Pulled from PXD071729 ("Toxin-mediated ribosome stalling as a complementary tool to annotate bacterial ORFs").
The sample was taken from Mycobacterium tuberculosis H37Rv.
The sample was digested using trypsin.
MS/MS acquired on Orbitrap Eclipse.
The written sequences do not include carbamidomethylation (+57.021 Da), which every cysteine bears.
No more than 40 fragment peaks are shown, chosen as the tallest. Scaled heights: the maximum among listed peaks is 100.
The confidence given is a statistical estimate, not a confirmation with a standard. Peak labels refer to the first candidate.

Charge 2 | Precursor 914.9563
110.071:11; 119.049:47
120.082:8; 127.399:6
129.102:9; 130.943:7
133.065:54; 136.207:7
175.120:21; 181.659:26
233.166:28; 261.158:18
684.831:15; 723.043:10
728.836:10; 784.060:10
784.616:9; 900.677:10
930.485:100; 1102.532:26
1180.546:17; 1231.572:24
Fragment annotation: [(175.120, "y1 +R"), (930.485, "y9"), (1102.532, "y11 +GD"), (1231.572, "y12 +E"), (684.831, "y13++ +H"), (261.158, "b2 +FI"), (233.166, "a2"), (110.071, "imm. H"), (120.082, "imm. F")]
Best candidate: FIISHEGDPMSQAGIAR (high, 90%)
Chemical formula: C79H125N23O25S
Error: +2.3 ppm
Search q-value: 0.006
Protein: Siderophore exporter MmpL5 (mmpL5, P9WJV1)
Location: 718-734
Species: Mycobacterium tuberculosis
Measured neutral mass: 1827.898 Da